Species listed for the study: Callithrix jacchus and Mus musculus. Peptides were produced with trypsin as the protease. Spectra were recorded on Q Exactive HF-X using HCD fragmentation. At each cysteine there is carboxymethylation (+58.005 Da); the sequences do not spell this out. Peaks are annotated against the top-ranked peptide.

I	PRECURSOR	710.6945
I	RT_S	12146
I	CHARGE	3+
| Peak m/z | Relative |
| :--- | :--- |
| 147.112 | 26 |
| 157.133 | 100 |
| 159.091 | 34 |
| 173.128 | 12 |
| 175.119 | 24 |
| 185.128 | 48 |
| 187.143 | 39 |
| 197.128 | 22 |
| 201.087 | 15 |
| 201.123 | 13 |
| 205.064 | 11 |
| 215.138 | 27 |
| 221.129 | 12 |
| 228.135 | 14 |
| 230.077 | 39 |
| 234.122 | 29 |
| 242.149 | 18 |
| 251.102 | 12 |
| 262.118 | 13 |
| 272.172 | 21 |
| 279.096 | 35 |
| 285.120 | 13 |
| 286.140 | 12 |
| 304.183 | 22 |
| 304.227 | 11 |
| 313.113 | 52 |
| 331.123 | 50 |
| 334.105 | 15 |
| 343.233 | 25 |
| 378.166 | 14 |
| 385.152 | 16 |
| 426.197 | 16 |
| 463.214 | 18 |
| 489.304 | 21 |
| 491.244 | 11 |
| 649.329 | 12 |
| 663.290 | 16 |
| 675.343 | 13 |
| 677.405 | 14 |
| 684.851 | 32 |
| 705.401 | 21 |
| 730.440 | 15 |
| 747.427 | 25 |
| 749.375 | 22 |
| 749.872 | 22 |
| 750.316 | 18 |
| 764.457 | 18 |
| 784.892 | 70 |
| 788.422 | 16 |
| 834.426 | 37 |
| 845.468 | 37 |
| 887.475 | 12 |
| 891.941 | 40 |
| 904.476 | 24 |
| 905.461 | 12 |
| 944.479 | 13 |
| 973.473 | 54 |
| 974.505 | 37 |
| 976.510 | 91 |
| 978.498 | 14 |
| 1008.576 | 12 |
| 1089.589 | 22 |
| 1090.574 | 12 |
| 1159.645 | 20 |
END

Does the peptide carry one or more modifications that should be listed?
None.

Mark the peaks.
a2 (157.13), y1 (175.12), b2 (185.13), y2 (272.17), int DVA (286.14), int YDV (378.17), b4 (463.21), y11^2 (649.33), y12^2 (684.85), y7-17 (747.43), y13^2 (749.38), y13^2 iso1 (749.87), y7 (764.46), y14^2 (784.89), y15^2 (834.43), y16^2 (891.94), y17^2 (973.47)

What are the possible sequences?
ALYDVAEAEEQFPAPARPR, probability 99%

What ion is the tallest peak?
m/z 157.133, ion a2, the first 2 residues (AL), charge 1+, minus CO.

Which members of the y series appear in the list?
y1, y2, y7, y11, y12, y13, y14, y15, y16 and y17.

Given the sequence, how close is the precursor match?
The expected m/z is 710.6920, making the error +3.5 ppm.